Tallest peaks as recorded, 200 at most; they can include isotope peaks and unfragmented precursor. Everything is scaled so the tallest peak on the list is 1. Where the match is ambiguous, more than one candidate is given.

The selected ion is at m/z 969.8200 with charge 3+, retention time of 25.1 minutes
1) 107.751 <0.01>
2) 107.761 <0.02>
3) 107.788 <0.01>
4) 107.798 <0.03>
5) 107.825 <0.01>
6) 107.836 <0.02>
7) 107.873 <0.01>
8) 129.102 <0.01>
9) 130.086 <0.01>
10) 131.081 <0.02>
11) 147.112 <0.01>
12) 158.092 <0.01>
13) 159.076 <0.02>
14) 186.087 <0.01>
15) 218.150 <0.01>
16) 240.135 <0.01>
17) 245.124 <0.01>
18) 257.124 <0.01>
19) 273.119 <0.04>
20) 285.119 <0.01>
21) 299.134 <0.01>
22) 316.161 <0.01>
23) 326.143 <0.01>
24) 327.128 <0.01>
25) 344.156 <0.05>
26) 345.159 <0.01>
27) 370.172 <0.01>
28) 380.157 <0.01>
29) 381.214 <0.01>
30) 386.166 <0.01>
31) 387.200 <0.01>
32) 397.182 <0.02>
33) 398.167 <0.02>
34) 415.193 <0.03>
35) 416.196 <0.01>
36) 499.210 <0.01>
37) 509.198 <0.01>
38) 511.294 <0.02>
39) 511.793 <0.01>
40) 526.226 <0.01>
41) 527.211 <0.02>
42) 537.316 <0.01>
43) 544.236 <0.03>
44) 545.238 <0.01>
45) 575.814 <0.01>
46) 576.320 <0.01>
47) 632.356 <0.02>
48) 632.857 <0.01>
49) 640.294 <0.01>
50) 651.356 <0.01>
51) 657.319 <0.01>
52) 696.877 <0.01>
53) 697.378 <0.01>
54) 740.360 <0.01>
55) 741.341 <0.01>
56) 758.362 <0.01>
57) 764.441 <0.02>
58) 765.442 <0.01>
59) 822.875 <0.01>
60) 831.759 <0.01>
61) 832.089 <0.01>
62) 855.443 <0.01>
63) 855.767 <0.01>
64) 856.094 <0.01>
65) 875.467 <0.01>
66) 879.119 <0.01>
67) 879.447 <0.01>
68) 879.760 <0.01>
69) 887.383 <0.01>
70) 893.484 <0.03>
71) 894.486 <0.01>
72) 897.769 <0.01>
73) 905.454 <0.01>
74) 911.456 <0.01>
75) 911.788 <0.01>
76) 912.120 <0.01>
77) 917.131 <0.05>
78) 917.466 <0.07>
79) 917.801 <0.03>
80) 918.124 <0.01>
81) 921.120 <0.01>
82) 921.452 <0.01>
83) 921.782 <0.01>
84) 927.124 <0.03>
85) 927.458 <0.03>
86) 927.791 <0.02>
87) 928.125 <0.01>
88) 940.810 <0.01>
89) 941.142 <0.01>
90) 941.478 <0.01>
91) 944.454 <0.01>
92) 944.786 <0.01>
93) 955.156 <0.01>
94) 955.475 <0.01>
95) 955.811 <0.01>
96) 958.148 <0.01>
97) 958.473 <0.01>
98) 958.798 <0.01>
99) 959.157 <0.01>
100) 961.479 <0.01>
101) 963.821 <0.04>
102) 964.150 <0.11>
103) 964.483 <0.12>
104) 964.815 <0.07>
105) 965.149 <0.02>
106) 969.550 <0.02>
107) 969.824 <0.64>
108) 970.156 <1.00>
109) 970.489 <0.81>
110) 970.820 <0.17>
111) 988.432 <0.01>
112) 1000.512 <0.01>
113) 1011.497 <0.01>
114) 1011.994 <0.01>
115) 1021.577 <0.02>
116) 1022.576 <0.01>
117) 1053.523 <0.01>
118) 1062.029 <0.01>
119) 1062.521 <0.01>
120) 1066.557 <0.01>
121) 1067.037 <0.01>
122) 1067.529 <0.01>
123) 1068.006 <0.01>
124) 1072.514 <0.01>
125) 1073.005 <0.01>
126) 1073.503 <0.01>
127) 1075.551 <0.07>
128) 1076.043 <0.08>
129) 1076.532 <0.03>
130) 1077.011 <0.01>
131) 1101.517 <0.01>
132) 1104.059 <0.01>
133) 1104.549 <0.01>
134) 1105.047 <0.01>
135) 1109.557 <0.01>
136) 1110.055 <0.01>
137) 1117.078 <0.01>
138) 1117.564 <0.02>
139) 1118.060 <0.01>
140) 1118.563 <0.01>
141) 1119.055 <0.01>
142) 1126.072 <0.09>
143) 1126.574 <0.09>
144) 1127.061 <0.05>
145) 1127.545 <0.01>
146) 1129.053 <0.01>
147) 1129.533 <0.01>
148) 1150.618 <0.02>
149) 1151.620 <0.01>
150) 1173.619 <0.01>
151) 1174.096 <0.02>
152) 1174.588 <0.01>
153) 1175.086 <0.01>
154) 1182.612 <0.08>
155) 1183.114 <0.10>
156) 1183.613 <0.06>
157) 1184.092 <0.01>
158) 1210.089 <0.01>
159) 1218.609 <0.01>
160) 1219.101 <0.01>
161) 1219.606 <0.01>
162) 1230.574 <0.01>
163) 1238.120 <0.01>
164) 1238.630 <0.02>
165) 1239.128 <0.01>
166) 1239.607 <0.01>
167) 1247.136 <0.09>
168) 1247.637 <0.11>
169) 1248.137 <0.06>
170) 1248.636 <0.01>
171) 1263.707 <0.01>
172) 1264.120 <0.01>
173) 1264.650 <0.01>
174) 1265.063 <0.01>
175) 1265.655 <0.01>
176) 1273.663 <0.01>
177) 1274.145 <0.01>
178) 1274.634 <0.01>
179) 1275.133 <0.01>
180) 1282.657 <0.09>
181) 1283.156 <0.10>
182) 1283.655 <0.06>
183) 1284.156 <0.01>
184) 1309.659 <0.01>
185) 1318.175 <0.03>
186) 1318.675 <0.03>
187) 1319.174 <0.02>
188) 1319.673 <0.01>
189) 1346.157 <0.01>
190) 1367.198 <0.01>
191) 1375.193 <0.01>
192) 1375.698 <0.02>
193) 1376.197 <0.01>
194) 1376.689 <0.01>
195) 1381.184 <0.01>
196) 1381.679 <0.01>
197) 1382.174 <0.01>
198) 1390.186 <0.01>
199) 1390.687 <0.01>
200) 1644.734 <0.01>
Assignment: SANAAEITPSRSSNEELEKELNRYAK (prob. 0.99)
Molecular formula: C121H199N37O46
Monoisotopic mass: 2906.4370 Da
Error: +0.4 ppm
Share of listed intensity explained: 85%
Cleavages seen: 20 of 25
From protein: Uncharacterized protein (Amuc_1100, B2UR41)
Protein's organism: Akkermansia muciniphila
Order not shown by the fragments: P9-R11, S12-E15
Marked peaks:
- 129.102: y1-H2O
- 130.086: y1-NH3
- 131.081: a2
- 147.112: y1
- 158.092: int AN-CO
- 159.076: b2
- 186.087: int AN
- 218.150: y2
- 245.124: a3
- 257.124: int ANA
- 273.119: b3
- 316.161: a4
- 326.143: b4-H2O
- 327.128: b4-NH3
- 344.156: b4
- 345.159: b4 iso1
- 381.214: y3
- 386.166: int NAAE
- 387.200: a5
- 397.182: b5-H2O
- 398.167: b5-NH3
- 415.193: b5
- 416.196: b5 iso1
- 511.294: y8++
- 511.793: y8++ iso1
- 526.226: b6-H2O
- 527.211: b6-NH3
- 537.316: y4
- 544.236: b6
- 545.238: b6 iso1
- 575.814: y9++
- 576.320: y9++ iso1
- 632.356: y10++
- 632.857: y10++ iso1
- 640.294: b7-NH3
- 651.356: y5
- 657.319: b7
- 696.877: y11++
- 697.378: y11++ iso1
- 740.360: b8-H2O
- 741.341: b8-NH3
- 758.362: b8
- 764.441: y6
- 765.442: y6 iso1
- 822.875: b16++
- 875.467: y7-H2O
- 879.119: y23+++
- 879.447: y23+++ iso1
- 893.484: y7
- 894.486: y7 iso1
- 905.454: y15++
- 917.131: y24+++
- 917.466: y24+++ iso1
- 917.801: y24+++ iso2
- 940.810: y25+++
- 941.142: y25+++ iso1
- 941.478: y25+++ iso2
- 963.821: p-H2O+++
- 964.150: p-NH3+++
- 964.483: p-NH3+++ iso1
- 964.815: p-NH3+++ iso2
- 965.149: p-NH3+++ iso3
- 969.824: p+++
- 970.156: p+++ iso1
- 970.489: p+++ iso2
- 970.820: p+++ iso3
- 1021.577: y8
- 1022.576: y8 iso1
- 1067.037: y18-NH3++
- 1072.514: b20++
- 1075.551: y18++
- 1117.564: y19-NH3++
- 1118.060: y19-NH3++ iso1
- 1118.563: y19-NH3++ iso2
- 1119.055: y19-NH3++ iso3
- 1126.072: y19++
- 1126.574: y19++ iso1
- 1129.053: b21++
- 1150.618: y9
- 1151.620: y9 iso1
- 1174.096: y20-NH3++
- 1174.588: y20-NH3++ iso1
- 1175.086: y20-NH3++ iso2
- 1182.612: y20++
- 1183.114: y20++ iso1
- 1183.613: y20++ iso2
- 1238.120: y21-H2O++
- 1238.630: y21-NH3++
- 1239.128: y21-NH3++ iso1
- 1247.136: y21++
- 1247.637: y21++ iso1
- 1248.137: y21++ iso2
- 1248.636: y21++ iso3
- 1263.707: y10
- 1264.120: b23++
- 1274.145: y22-NH3++
- 1282.657: y22++
- 1283.156: y22++ iso1
- 1283.655: y22++ iso2
- 1284.156: y22++ iso3
- 1309.659: y23-NH3++
- 1318.175: y23++
- 1318.675: y23++ iso1
- 1319.174: y23++ iso2
- 1319.673: y23++ iso3
- 1375.193: y24++
- 1375.698: y24++ iso1
- 1376.197: y24++ iso2
- 1376.689: y24++ iso3
- 1381.184: b25++
- 1381.679: b25++ iso1
- 1382.174: b25++ iso2
- 1644.734: b16

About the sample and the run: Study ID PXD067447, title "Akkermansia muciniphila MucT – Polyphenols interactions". The analysed material came from Akkermansia muciniphila ATCC BAA-835. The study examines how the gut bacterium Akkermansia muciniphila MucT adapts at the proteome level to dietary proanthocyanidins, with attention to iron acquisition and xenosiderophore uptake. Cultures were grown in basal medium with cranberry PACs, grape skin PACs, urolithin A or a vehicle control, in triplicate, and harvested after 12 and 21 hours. Protease used: trypsin. Run on Orbitrap Exploris 480, fragmented with HCD.